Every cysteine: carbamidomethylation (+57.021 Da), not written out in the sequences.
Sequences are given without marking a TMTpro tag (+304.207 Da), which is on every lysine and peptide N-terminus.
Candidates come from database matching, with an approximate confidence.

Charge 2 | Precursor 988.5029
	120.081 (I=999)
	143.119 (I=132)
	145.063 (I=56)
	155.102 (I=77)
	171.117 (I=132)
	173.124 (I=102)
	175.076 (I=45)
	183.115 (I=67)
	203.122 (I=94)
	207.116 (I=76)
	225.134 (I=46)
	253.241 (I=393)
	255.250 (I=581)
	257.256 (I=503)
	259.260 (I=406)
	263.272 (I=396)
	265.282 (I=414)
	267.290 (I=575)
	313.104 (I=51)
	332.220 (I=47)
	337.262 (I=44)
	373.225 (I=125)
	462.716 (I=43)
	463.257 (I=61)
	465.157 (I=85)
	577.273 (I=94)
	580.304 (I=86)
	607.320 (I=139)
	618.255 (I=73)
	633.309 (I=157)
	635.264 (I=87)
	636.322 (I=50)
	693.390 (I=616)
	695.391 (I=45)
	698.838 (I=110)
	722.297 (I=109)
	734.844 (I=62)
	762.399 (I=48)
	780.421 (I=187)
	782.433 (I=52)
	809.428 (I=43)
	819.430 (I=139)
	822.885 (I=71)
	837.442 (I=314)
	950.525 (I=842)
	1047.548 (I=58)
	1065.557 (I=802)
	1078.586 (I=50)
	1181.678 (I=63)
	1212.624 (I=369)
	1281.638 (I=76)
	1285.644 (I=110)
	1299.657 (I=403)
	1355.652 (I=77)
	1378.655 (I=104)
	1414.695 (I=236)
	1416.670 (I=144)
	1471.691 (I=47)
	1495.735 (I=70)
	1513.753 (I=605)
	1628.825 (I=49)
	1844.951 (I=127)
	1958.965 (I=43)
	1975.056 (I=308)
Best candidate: SGMISGLDFSDVMVTI (99%)
Mods: only the fixed ones
Chemical formula: C80[13C]7H143N17[15N]2O28S2
Calculated mass: 1974.9967 Da
Matched intensity: 48%
Bond coverage: 11 of 15
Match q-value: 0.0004
Cleavage: one end was not made by the enzyme
Order taken from the database: S1-M3, V14-I16
Annotated peaks: 120.081 -> imm(F), 332.220 -> y3, 463.257 -> y4, 465.157 -> int DFSD, 580.304 -> b3, 693.390 -> b4, 780.421 -> b5, 819.430 -> b6-18, 837.442 -> b6, 950.525 -> b7, 1047.548 -> b8-18, 1065.557 -> b8, 1212.624 -> b9, 1281.638 -> b10-18, 1299.657 -> b10, 1414.695 -> b11, 1495.735 -> b12-18, 1513.753 -> b12

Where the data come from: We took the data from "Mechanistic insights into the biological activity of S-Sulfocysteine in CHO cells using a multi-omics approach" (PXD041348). The sample was obtained from Cricetulus griseus. Recorded for this sample: run type: fraction series; strain: CHO-K1 GS; material: cells; extract: tryptic peptides, high pH reversed-phase fraction; fraction: fraction 3. Proteins were cut into peptides with trypsin. Analysis was carried out on timsTOF Pro.